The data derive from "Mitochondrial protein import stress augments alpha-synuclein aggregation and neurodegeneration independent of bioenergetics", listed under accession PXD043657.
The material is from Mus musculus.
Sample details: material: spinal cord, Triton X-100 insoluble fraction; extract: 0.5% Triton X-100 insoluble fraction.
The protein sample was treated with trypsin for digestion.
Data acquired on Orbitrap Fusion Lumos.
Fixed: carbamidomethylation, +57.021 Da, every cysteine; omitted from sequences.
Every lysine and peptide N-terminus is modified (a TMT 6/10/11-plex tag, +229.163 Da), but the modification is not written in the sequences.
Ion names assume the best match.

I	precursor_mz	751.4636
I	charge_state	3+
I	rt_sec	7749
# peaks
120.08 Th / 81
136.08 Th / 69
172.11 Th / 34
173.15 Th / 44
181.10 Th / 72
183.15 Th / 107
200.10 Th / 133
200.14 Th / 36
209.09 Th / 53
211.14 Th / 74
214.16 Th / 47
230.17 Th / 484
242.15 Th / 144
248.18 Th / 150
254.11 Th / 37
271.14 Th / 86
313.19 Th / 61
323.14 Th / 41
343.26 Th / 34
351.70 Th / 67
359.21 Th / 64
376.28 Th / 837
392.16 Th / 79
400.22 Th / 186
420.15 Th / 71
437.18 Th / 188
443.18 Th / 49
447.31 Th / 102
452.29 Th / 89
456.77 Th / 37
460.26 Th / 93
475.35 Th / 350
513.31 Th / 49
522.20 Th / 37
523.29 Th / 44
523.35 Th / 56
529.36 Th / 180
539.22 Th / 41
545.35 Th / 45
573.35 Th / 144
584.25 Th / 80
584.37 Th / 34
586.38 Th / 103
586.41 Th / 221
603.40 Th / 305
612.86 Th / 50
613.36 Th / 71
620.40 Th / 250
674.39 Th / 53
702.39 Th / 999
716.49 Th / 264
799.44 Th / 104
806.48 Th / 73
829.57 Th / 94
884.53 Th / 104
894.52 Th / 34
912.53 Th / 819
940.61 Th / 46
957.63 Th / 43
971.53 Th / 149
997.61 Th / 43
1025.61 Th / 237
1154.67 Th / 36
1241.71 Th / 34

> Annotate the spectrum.
172.11  QA-CO internal
183.15  PL-CO internal
200.10  QA internal
211.14  PL internal
214.16  IQ-CO internal
230.17  whole tag
242.15  IQ internal
271.14  QAA internal
313.19  IQA internal
359.21  b1
376.28  y1
452.29  PLIQ internal
460.26  b2
475.35  y2
545.35  a3
573.35  b3
586.38  y3-NH3
603.40  y3
674.39  a4
702.39  b4
716.49  y4
799.44  b5
829.57  y5
884.53  a6
894.52  b6-H2O
912.53  b6
940.61  y6-NH3
957.63  y6
997.61  a7
1025.61  b7

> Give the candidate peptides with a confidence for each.
ETLEPLIQAAQLLQVK, 99%

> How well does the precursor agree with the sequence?
Using the theoretical m/z of 751.4592, one obtains an error of +5.9 ppm.